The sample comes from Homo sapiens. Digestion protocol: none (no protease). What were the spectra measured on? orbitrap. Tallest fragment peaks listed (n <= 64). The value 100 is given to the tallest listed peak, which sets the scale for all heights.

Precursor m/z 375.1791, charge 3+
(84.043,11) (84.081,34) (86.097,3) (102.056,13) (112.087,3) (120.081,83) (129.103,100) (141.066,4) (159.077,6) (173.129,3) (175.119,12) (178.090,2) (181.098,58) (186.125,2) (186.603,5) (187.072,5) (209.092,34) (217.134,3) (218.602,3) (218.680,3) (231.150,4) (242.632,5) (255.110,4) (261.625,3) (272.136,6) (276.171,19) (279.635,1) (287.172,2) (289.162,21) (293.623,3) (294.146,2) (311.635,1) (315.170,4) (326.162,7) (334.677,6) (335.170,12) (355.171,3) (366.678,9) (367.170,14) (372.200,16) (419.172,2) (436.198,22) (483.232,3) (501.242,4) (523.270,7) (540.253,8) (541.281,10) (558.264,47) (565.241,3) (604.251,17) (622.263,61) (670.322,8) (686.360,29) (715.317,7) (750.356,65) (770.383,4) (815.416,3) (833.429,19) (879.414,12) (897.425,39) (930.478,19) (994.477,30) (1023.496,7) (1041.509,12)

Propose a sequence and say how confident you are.
#1 EPFKGEM[Oxidation]NR, very high

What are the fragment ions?
84.08: Imm-K-NH3, 102.06: a1, 112.09: Imm-R-NH3, 120.08: Imm-F, 159.08: int GE-CO, 175.12: y1, 186.13: int KG, 186.60: y3-CH4SO++, 187.07: int GE, 209.09: b2-H2O, 218.60: y3++, 242.63: b4-H2O++, 272.14: y2-NH3, 276.17: int FK, 279.64: y5-CH4SO++, 289.16: y2, 311.64: y5++, 366.68: y6-H2O++, 367.17: y6-NH3++, 372.20: y3-CH4SO, 419.17: y3-NH3, 436.20: y3, 501.24: y4-CH4SO, 541.28: b5-H2O, 558.26: y5-CH4SO, 565.24: y4, 604.25: y5-H2O, 622.26: y5, 670.32: b6-H2O, 686.36: y6-CH4SO, 750.36: y6, 833.43: y7-CH4SO, 879.41: y7-H2O, 897.43: y7, 930.48: y8-CH4SO, 994.48: y8

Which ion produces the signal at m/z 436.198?
The peak at m/z 436.198 belongs to y3, i.e. the last 3 residues (MNR), charge 1+.

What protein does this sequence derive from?
Chromodomain-helicase-DNA-binding protein 4 (CHD4, Q14839), residues 1763 to 1771.